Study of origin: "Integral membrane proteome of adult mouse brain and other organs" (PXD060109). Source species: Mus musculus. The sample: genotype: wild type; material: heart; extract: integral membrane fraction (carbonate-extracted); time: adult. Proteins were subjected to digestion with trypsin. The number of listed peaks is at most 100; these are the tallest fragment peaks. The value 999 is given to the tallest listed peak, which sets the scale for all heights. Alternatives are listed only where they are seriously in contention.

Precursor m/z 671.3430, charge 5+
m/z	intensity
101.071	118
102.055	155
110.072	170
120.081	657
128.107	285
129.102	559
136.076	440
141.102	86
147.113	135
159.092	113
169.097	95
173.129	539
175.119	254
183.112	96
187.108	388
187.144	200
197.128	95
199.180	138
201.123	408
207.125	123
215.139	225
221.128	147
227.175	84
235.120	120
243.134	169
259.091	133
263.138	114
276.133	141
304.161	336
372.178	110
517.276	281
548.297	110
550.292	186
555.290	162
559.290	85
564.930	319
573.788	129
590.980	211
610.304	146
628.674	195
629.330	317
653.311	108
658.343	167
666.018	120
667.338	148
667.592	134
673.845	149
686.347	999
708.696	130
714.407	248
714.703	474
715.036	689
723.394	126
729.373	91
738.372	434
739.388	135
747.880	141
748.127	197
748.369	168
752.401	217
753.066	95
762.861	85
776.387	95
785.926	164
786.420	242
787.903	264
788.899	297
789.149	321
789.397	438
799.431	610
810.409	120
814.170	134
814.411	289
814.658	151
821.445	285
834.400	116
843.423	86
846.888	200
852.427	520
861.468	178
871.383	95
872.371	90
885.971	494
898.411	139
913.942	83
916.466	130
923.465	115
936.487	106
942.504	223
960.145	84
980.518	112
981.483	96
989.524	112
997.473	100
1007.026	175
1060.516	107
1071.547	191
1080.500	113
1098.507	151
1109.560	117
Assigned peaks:
686.347  y6
715.036  y19^3 13C
120.081  immonium F
799.431  y7
173.129  a2
885.971  y16^2
714.703  y19^3
136.076  immonium Y
201.123  b2
304.161  y2
629.330  y5
821.445  y15^2
517.276  y9^2
175.119  y1
942.504  y17^2
752.401  y20^3
590.980  y16^3
628.674  y17^3
1071.547  y19^2
1007.026  y18^2
110.072  immonium H
785.926  y14^2
102.055  immonium E
1098.507  b9
101.071  immonium Q
834.400  b7
1080.500  b9-H2O
372.178  internal IEE
936.487  y8
183.112  b2-H2O
Leading candidate: VTFQDKDYTIEEIEAGRLPNPHLGPVEER
How sure: confident, 99%
Calculated monoisotopic mass: 3351.6735 Da
Bonds covered: 16 of 28
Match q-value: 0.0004
Protein match: Dysferlin (Dysf, Q9ESD7)
Species: Mus musculus
Neutral mass: 3351.679 Da